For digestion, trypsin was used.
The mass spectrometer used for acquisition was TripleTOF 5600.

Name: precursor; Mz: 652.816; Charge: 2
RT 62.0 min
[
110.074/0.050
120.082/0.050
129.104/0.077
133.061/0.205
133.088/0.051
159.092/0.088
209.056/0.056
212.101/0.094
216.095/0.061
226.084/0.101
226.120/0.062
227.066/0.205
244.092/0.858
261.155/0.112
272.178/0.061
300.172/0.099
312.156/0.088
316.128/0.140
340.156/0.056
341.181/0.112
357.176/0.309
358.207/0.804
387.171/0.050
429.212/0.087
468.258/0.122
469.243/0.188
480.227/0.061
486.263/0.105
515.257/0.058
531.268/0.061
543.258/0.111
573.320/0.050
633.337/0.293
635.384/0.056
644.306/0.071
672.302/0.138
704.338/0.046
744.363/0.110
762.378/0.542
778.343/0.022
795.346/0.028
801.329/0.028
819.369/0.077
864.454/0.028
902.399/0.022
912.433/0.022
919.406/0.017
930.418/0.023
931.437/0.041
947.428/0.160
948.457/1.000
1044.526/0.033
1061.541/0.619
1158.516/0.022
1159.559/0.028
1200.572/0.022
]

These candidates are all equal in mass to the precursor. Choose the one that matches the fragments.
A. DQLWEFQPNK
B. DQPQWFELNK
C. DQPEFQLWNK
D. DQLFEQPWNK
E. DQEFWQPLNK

A.

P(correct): 99%
Matched peaks:
261.155 y_2
358.207 y_3
486.263 y_4
633.337 y_5
762.378 y_6
948.457 y_7
1061.541 y_8
531.268 y_8 2+
244.092 b_2
357.176 b_3
543.258 b_4
672.302 b_5
819.369 b_6
947.428 b_7
1158.516 b_9
129.104 y_1-H2O
341.181 y_3-NH3
468.258 y_4-H2O
469.243 y_4-NH3
744.363 y_6-H2O
931.437 y_7-NH3
1044.526 y_8-NH3
226.084 b_2-H2O
227.066 b_2-NH3
340.156 b_3-NH3
216.095 a_2
644.306 p-NH3 2+
212.101 PN internal
226.120 QP internal
272.178 LW-CO internal
300.172 LW internal
316.128 WE internal
429.212 LWE internal
120.082 immonium F
159.092 immonium W